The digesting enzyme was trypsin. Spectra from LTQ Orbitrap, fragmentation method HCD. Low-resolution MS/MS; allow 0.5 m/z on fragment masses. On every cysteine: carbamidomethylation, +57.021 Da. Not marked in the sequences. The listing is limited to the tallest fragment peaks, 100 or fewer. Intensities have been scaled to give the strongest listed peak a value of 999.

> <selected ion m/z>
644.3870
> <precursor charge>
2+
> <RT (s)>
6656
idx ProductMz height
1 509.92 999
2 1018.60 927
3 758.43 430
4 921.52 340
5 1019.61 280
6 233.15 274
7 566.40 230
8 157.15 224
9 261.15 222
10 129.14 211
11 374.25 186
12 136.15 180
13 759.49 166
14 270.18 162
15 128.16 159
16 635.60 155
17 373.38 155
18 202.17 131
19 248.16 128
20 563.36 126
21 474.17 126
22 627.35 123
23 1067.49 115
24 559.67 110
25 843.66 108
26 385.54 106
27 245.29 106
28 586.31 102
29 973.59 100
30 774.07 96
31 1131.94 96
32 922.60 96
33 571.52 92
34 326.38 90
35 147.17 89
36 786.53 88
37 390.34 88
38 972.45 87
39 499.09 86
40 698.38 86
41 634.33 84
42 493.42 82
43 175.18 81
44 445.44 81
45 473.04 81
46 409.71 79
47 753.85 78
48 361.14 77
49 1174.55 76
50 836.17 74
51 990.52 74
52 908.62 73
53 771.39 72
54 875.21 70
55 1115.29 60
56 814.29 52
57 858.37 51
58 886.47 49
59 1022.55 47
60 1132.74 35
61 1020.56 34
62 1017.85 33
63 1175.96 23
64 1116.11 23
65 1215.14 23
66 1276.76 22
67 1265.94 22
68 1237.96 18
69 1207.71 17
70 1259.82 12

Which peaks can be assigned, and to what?
y1: 147.17
y2: 248.16
y3: 361.14
y7: 758.43
y8: 921.52
y9: 1018.60
y9++: 509.92
y10++: 566.40
b2: 157.15
b3: 270.18
y6-H2O: 627.35
b10-H2O: 1022.55
a2 or y1-H2O: 129.14
precursor-H2O++: 635.60
Y immonium: 136.15
y7 13C: 759.49
y8 13C: 922.60
y9 13C: 1019.61

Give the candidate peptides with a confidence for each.
GVLPYIGNLITK
Probability correct: 0.99
Other possibilities: n/a

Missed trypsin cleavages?
Count: 0.

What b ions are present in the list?
b2 and b3.